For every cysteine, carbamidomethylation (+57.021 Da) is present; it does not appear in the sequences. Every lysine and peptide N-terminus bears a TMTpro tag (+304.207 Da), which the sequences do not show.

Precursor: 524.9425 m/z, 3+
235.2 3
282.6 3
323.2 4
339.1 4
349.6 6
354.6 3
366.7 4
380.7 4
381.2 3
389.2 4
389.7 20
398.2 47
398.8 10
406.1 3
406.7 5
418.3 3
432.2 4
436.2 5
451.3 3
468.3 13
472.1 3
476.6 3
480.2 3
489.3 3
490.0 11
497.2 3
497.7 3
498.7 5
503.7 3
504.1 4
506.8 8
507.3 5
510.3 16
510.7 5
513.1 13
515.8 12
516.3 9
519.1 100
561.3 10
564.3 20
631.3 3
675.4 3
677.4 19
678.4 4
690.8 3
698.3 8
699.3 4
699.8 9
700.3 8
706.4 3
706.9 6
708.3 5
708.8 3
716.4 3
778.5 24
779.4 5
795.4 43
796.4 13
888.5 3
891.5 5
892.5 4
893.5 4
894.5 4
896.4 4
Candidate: MQLTPHEQER
ID confidence: 0.99
Chemical formula: C60[13C]7H110N18[15N]2O21S | Monoisotopic mass: 1571.8051 Da | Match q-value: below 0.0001 | Species: Streptomyces formicae
Assignments: y5++ at 349.6, y6++ at 398.2, y3 at 432.2, b6++ at 506.8, precursor-H2O+++ at 519.1, y4 at 561.3, b2 at 564.3, b3 at 677.4, b3 13C at 678.4, y5 at 698.3, y5 13C at 699.3, b9++ at 699.8, b4 at 778.5, b4 13C at 779.4, y6 at 795.4, y6 13C at 796.4, y7 at 896.4

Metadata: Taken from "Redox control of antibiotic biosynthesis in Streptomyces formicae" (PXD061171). Source species: Streptomyces formicae. Conditions of this sample: material: whole-cell biomass; medium: SFM agar; time: 5 days growth. Digested with trypsin. MS/MS on Orbitrap Eclipse, fragmentation by CID. Fragment tolerance: 0.5 m/z.